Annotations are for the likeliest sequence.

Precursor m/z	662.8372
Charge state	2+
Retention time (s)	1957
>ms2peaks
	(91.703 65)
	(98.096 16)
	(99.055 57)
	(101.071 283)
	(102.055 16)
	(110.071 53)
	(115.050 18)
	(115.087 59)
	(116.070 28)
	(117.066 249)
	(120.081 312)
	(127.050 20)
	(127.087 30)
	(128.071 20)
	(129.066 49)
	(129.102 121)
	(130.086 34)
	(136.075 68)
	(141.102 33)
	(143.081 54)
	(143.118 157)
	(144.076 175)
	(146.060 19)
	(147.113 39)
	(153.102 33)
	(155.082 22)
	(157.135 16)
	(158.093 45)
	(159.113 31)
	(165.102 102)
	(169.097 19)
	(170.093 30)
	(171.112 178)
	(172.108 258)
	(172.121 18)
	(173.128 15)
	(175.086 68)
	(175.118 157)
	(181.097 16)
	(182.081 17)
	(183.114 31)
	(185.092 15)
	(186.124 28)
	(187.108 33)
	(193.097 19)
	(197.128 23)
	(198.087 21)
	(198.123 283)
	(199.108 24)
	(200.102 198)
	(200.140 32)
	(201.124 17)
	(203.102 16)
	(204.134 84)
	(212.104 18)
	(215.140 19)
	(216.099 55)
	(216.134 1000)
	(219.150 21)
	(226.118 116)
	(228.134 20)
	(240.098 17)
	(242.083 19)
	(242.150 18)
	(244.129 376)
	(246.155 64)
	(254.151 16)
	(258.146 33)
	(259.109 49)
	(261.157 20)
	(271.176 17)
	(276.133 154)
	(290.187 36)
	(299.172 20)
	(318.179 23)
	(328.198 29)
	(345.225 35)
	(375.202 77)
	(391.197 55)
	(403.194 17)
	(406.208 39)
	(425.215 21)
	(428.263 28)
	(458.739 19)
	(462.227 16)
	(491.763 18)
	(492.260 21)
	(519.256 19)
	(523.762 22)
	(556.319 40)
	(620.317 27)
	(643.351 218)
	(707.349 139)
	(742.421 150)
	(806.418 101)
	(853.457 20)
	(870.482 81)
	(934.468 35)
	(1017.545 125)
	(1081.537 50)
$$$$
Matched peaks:
101.07 Q immonium
117.07 a1
120.08 F immonium
158.09 y1-NH3
175.12 y1
216.13 a2
226.12 b2-H2O
244.13 b2
246.16 y2
328.20 y3-NH3
345.23 y3
375.20 int VFQ
391.20 b3
428.26 y4-CH4SO
458.74 y8-H2O²⁺
492.26 y4
519.26 b4
556.32 y5-CH4SO
620.32 y5
643.35 y6-CH4SO
707.35 y6
742.42 y7-CH4SO
806.42 y7
870.48 y8-CH4SO
934.47 y8
1017.55 y9-CH4SO
1081.54 y9
Top hit: [+57.0215]-SVFQVSQM[+15.9949]VAR, probability 0.70; alternatively none of these, probability 0.30

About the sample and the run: Protease: trypsin. Precursor fragmentation: HCD.